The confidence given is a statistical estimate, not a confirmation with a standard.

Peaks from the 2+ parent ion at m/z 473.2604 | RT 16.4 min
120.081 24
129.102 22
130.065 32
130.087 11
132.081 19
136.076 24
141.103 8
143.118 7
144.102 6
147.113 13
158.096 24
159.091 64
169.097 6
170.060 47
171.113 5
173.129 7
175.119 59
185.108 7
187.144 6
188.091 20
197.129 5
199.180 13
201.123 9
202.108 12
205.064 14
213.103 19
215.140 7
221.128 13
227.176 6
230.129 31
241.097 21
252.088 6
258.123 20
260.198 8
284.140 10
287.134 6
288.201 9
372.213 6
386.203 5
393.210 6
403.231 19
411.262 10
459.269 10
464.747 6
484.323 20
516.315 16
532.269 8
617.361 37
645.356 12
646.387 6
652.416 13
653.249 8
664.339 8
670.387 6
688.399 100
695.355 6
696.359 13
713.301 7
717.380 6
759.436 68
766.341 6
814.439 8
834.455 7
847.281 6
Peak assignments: 175.12 y1 +R, 403.23 y3 +VE, 516.32 y4 +I, 617.36 y5 +T, 688.40 y6 +A, 759.44 y7 +A, 258.12 b2 +WA, 287.13 y2-NH3, 386.20 y3-NH3, 670.39 y6-H2O, 230.13 a2, 464.75 prec-NH3(2+), 187.14 internal-TI-CO, 197.13 internal-TI-H2O, 215.14 internal-TI, 159.09 immonium W
Candidate sequences:
- WAATIVER, 99%
Mods: none
Formula: C43H68N12O12
Error: -1.8 ppm
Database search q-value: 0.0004
Neutral mass: 944.506 Da

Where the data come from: Digestion enzyme: trypsin. The instrument was Q Exactive HF, and the fragmentation method was HCD.